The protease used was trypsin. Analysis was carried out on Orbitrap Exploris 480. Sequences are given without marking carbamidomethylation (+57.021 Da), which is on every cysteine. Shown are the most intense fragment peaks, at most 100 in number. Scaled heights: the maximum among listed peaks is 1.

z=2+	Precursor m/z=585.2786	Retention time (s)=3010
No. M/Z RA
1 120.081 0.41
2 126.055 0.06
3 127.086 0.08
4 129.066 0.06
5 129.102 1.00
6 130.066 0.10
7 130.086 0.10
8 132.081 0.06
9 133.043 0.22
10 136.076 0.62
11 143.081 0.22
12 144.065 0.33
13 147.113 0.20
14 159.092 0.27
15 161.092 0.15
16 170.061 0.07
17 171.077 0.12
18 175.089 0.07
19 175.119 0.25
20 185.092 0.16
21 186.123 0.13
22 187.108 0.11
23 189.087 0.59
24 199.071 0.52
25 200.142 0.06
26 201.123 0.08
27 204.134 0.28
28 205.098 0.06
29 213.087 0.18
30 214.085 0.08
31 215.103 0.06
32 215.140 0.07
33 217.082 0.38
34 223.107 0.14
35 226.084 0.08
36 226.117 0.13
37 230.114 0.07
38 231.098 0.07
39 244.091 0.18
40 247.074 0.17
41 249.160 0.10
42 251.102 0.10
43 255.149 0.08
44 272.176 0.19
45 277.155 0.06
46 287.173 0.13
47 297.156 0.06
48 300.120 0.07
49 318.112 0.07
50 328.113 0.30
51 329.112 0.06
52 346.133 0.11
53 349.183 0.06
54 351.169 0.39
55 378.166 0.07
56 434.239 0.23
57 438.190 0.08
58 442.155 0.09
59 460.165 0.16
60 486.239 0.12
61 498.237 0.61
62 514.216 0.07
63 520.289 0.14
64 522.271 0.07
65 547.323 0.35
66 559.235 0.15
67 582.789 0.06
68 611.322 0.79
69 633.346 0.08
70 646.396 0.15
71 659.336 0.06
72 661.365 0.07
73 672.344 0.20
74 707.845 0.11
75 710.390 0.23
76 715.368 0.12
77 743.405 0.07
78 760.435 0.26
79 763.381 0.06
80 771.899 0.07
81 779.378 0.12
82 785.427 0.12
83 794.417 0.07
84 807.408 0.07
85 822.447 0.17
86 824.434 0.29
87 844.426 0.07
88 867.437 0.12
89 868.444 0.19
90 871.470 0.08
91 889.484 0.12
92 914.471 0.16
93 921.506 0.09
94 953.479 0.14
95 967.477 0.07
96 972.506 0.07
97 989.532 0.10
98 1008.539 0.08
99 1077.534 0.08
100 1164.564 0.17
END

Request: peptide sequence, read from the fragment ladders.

Precursor neutral mass is 1168.543 Da (m/z 585.2786, charge state 2+).

The y-ion series, read from the C-terminus, with a start of 19.018 (water plus a proton):
y1 147.113: +128.095 = K
y2 204.134: +57.021 = G
y3 351.169: +147.035 = M(+15.99)
y4 498.237: +147.068 = F
y5 611.322: +113.085 = L/I
y6 710.390: +99.068 = V
y7 824.434: +114.044 = N
y8 953.479: +129.045 = E
The last y ion falls 216.07 short of MH+, which corresponds to possibly D + T, or E + S (order not shown)

The b ladder begins at 1.007 (a proton) and is read from the N-terminus:
b2 217.082: +216.075 = possibly D + T, or E + S (order not shown)
b4 460.165: +243.083 = possibly D + Q, or E + N, or G + W (order not shown)
b5 559.235: +99.070 = V

Combined: [216.075]ENVLFM(ox)GK. These steps give only the mass of each gap. Read L as L or I.

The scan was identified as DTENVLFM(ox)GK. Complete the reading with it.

The gap of 216.075 is DT, calculated 216.075.
Whole peptide: calculated 1168.543 Da, measured 1168.543.

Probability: 0.99
Peaks accounted for: 120.081 (immonium F) | 129.102 (y1-18) | 130.086 (y1-17) | 147.113 (y1) | 186.123 (y2-18) | 187.108 (y2-17) | 189.087 (a2) | 199.071 (b2-18) | 204.134 (y2) | 217.082 (b2) | 287.173 (y3-64) | 328.113 (b3-18) | 351.169 (y3) | 434.239 (y4-64) | 442.155 (b4-18) | 460.165 (b4) | 498.237 (y4) | 547.323 (y5-64) | 559.235 (b5) | 611.322 (y5) | 646.396 (y6-64) | 710.390 (y6) | 760.435 (y7-64) | 807.408 (y7-17) | 824.434 (y7) | 953.479 (y8)